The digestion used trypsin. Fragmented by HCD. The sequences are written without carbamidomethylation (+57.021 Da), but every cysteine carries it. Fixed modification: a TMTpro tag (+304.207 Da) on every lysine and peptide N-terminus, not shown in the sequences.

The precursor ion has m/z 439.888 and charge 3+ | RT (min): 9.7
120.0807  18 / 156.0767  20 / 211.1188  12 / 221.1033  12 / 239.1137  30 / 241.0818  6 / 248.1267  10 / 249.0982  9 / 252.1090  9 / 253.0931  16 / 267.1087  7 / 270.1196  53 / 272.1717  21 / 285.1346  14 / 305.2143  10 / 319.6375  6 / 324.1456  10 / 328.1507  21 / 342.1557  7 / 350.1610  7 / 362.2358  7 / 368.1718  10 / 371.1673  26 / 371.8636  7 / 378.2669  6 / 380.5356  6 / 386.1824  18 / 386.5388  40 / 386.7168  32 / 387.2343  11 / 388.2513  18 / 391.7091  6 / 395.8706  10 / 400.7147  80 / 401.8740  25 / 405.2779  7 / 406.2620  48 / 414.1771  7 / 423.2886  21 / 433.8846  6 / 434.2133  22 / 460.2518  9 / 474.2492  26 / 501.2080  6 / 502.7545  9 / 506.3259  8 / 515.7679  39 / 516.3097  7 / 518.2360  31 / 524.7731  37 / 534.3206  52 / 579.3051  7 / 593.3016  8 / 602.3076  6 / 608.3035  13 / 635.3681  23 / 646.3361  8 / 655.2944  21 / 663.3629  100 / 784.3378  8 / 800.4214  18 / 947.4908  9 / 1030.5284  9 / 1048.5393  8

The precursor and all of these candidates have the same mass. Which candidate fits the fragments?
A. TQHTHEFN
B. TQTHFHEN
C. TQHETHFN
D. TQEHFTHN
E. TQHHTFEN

D
Compare the matched b and y ions: 6 for A, 7 for B, 8 for C, 16 for D and 5 for E.

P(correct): 99%
Assignments: 120.0807 = imm F | 211.1188 = int TH-CO | 221.1033 = int TH-H2O | 239.1137 = int TH | 249.0982 = int EH-H2O | 252.1090 = y_2-H2O+ | 253.0931 = y_2-NH3+ | 267.1087 = int EH | 270.1196 = y_2+ | 285.1346 = int HF | 305.2143 = intact tag | 319.6375 = y_5-NH3++ | 328.1507 = y_5++ | 368.1718 = int HFT-H2O | 371.1673 = y_3+ | 378.2669 = a_1+ | 386.1824 = int HFT | 391.7091 = b_4-H2O++ | 400.7147 = b_4++ | 406.2620 = b_1+ | 414.1771 = int EHF | 433.8846 = parent-H2O+++ | 434.2133 = parent-NH3+++ | 474.2492 = b_5++ | 501.2080 = y_4-NH3+ | 506.3259 = a_2+ | 515.7679 = b_6-H2O++ | 516.3097 = b_2-H2O+ | 518.2360 = y_4+ | 524.7731 = b_6++ | 534.3206 = b_2+ | 593.3016 = b_7++ | 635.3681 = a_3+ | 646.3361 = b_3-NH3+ | 655.2944 = y_5+ | 663.3629 = b_3+ | 784.3378 = y_6+ | 800.4214 = b_4+ | 947.4908 = b_5+ | 1030.5284 = b_6-H2O+ | 1048.5393 = b_6+